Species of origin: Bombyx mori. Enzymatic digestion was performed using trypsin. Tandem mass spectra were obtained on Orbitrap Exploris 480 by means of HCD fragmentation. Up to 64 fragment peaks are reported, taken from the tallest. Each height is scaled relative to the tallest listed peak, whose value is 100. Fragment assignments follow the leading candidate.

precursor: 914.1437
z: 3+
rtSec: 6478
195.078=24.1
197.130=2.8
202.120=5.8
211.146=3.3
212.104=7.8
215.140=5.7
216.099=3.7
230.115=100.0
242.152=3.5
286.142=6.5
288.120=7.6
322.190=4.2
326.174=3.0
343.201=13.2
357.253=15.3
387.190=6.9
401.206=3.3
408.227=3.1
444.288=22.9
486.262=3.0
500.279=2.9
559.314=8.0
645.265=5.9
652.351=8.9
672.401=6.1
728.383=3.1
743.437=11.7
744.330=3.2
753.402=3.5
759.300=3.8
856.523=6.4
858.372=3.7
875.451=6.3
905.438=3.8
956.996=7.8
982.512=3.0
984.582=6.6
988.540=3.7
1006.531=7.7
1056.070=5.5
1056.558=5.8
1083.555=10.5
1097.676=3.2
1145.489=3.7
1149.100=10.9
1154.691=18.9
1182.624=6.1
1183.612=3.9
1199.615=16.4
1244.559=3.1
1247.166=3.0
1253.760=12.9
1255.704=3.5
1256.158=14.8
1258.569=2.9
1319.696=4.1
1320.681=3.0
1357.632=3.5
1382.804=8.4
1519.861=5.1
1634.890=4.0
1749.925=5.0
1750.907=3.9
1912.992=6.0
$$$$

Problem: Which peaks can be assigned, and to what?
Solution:
y3 +PIK: 357.253
y4 +S: 444.288
y5 +D: 559.314
y6 +L: 672.401
y7 +A: 743.437
y8 +I: 856.523
y9 +Q: 984.582
y10 +L: 1097.676
y11 +G: 1154.691
y12 +V: 1253.760
y13 +E: 1382.804
y14 +H: 1519.861
y15 +D: 1634.890
y16 +N(deam): 1749.925
y17 +Y: 1912.992
y17 2+: 956.996
y18 2+ +V: 1006.531
y19 2+ +V: 1056.070
y21 2+ +GE: 1149.100
y22 2+ +T: 1199.615
y23 2+ +L: 1256.158
b2 +TQ: 230.115
b3 +L: 343.201
y23-H2O 2+: 1247.166
b2-H2O: 212.104
b3-NH3: 326.174
a2: 202.120
LT-H2O internal: 197.130
PI internal: 211.146
LT internal: 215.140
QL internal: 242.152
GEV internal: 286.142
TGE internal: 288.120
TGEV internal: 387.190
LTGE internal: 401.206

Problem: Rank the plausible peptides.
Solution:
* TQLTGEVVYN(deam)DHEVGLQIALDSPIK - near certain

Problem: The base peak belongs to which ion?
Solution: m/z 230.115 is due to b2, that is, the first 2 residues (TQ), charge 1+.

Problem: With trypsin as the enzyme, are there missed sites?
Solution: No, none.

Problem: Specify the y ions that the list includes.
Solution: y3, y4, y5, y6, y7, y8, y9, y10, y11, y12, y13, y14, y15, y16, y17, y18, y19, y21, y22 and y23.

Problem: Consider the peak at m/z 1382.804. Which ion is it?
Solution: The annotation at m/z 1382.804 is y13, which stands for the last 13 residues (EVGLQIALDSPIK), charge 1+.